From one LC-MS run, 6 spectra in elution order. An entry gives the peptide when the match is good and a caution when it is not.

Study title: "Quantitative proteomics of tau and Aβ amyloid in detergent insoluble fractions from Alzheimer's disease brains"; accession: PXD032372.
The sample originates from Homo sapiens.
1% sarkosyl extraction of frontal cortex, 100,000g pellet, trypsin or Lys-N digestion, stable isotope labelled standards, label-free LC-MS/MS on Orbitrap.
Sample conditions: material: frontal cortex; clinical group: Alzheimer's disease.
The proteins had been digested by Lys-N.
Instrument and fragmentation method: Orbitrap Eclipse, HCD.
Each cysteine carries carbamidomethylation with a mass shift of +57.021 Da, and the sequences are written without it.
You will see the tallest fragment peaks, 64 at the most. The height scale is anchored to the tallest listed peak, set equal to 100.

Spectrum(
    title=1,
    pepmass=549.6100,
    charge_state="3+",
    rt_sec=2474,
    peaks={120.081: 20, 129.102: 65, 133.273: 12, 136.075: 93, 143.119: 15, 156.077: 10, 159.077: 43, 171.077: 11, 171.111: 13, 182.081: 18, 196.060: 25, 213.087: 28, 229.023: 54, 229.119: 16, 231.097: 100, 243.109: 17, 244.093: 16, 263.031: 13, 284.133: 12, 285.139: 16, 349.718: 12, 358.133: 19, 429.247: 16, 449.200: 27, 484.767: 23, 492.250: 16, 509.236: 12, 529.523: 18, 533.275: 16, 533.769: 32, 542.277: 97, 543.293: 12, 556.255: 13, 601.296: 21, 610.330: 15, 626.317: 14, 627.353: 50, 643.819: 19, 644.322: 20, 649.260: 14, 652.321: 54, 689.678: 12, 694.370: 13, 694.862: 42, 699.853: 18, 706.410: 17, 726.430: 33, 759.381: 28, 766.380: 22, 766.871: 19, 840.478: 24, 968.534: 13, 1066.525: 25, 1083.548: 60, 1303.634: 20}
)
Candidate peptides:
- KRAAAEVNQDYGLDP (confidence 99%)
Peak annotations: imm Y at 136.075; int GL-CO at 143.119; int GL at 171.111; y2-H2O+ at 213.087; int EV at 229.119; y2+ at 231.097; int NQ at 243.109; int QD at 244.093; int NQD at 358.133; int DYGL at 449.200; b9++ at 484.767; b10-H2O++ at 533.275; b10-NH3++ at 533.769; b10++ at 542.277; b6-NH3+ at 610.330; b6+ at 627.353; b12-NH3++ at 643.819; b12-NH3++ 13C at 644.322; b12++ at 652.321; b13-H2O++ at 699.853; b7+ at 726.430; b14++ at 766.380; b8+ at 840.478; b9+ at 968.534; b10-NH3+ at 1066.525; b10+ at 1083.548; b12+ at 1303.634

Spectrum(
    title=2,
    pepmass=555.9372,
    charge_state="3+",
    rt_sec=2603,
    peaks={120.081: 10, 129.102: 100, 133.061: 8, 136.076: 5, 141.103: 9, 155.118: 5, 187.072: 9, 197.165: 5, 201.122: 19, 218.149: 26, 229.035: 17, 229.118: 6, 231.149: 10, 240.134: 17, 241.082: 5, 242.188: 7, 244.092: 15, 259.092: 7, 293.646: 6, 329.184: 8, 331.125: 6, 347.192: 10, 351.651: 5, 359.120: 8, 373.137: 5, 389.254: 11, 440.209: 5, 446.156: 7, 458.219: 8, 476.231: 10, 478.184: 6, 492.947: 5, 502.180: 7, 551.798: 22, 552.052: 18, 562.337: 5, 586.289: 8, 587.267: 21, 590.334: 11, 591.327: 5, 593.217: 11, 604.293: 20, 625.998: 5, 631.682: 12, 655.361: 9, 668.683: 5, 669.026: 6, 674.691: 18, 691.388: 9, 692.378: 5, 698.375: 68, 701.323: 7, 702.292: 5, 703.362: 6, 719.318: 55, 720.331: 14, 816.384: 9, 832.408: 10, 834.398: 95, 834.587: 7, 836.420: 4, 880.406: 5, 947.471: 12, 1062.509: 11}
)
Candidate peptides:
- KIFSGGEDLDQEEKA (confidence 99%)
Peak annotations: imm F at 120.081; int GE at 187.072; y2-NH3+ at 201.122; y2+ at 218.149; int DL at 229.118; int EE-H2O at 241.082; b2+ at 242.188; int DQ at 244.092; int EE at 259.092; y5-H2O++ at 293.646; y3-H2O+ at 329.184; int SGGE at 331.125; y3+ at 347.192; y6-NH3++ at 351.651; int GGED at 359.120; int DQE at 373.137; b3+ at 389.254; y4-H2O+ at 458.219; y4+ at 476.231; int DQEE at 502.180; a6+ at 562.337; y5-H2O+ at 586.289; y5-NH3+ at 587.267; b6+ at 590.334; y5+ at 604.293; y6-NH3+ at 702.292; y6+ at 719.318; b8-H2O+ at 816.384; y7+ at 832.408; b8+ at 834.398; b9+ at 947.471; b10+ at 1062.509

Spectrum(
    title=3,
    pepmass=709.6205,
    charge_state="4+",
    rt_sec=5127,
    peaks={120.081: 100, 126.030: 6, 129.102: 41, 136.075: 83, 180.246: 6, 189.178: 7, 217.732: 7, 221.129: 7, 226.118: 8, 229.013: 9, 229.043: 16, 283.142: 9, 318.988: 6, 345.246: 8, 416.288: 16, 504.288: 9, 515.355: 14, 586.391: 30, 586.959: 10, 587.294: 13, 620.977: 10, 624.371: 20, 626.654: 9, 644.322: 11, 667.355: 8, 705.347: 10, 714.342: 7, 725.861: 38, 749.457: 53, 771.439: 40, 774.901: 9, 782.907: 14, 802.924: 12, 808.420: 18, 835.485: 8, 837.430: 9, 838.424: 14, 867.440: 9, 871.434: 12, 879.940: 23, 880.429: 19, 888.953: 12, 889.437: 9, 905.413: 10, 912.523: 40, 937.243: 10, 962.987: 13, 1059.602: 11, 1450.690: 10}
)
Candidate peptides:
- KPVVAEFYGSKEDPQTFYYAVAVVK (confidence 90%)
Peak annotations: imm F at 120.081; y1-H2O+ at 129.102; imm Y at 136.075; int PQ at 226.118; y3+ at 345.246; y4+ at 416.288; y5+ at 515.355; y6+ at 586.391; b6+ at 624.371; b13++ at 725.861; y7+ at 749.457; b7+ at 771.439; b15++ at 838.424; b16-H2O++ at 879.940; b16-NH3++ at 880.429; b16++ at 888.953; y8+ at 912.523; y9+ at 1059.602

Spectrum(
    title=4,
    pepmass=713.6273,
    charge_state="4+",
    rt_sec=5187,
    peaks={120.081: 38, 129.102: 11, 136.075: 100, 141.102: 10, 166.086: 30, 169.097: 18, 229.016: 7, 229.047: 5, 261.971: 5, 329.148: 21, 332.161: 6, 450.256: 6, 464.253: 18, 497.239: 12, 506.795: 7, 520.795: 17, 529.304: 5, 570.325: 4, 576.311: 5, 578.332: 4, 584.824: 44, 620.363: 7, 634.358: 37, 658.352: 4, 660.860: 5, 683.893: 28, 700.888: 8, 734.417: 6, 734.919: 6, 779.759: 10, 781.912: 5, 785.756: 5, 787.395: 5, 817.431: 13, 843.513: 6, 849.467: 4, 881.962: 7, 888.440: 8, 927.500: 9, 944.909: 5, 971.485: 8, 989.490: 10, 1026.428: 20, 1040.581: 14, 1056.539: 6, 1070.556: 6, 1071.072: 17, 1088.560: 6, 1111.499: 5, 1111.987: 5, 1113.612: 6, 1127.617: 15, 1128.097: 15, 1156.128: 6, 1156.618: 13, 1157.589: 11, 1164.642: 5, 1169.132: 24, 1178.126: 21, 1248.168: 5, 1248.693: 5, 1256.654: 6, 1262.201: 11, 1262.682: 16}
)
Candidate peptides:
- KNRPSSGSLIQVVTTEGRTELTPAYF (confidence 90%)
Peak annotations: imm F at 120.081; imm Y at 136.075; int PA-CO at 141.102; y1+ at 166.086; int PA at 169.097; y2+ at 329.148; int PAY at 332.161; b9++ at 464.253; y4+ at 497.239; b10++ at 520.795; b11-NH3++ at 576.311; b11++ at 584.824; b12++ at 634.358; b13++ at 683.893; b14++ at 734.417; b14++ 13C at 734.919; b22+++ at 785.756; b16++ at 849.467; b9+ at 927.500; b10+ at 1040.581; b20++ at 1071.072; b21++ at 1127.617; b22-H2O++ at 1169.132; b22++ at 1178.126

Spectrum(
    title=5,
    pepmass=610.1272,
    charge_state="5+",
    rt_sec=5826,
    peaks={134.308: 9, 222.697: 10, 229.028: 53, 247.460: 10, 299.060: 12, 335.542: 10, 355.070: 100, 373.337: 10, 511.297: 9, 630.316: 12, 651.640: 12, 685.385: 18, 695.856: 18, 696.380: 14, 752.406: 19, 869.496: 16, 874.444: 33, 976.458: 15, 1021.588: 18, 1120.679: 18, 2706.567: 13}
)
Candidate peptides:
- KSLQDIIAILGM[+15.9949]DELSEEDKLTVSRAR (confidence 60%)
Peak annotations: b6+ at 685.385; y12++ at 695.856; y13++ at 752.406; b8+ at 869.496; y15++ at 874.444; y17++ at 976.458

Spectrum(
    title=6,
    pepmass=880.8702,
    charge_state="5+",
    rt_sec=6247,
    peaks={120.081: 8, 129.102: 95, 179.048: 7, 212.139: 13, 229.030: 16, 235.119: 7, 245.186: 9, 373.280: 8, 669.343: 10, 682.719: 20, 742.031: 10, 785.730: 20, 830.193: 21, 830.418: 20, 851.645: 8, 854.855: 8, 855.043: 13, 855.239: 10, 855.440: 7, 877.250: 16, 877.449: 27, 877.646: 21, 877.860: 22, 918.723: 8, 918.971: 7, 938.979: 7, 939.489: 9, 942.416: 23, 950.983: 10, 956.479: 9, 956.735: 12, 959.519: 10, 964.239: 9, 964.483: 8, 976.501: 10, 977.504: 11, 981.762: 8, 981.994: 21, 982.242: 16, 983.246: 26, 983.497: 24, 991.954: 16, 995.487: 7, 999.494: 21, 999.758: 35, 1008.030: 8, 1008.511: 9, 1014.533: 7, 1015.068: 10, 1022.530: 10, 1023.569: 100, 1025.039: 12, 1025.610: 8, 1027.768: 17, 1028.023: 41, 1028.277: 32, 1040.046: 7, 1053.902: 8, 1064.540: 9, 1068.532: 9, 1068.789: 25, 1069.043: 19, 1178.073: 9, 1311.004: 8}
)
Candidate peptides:
- KKLNQALLDLHALGSARTDPHLCDFLETHFLDEEVKLI (confidence 60%)
Peak annotations: imm F at 120.081; b2++ at 129.102; y2+ at 245.186; y3+ at 373.280; b19+++ at 682.719; y19+++ at 785.730; precursor-H2O^5 at 877.250; precursor-NH3^5 at 877.449; precursor-NH3^5 13C at 877.646; y16-H2O++ at 995.487; b19-NH3++ at 1015.068; b19++ at 1023.569; y19++ at 1178.073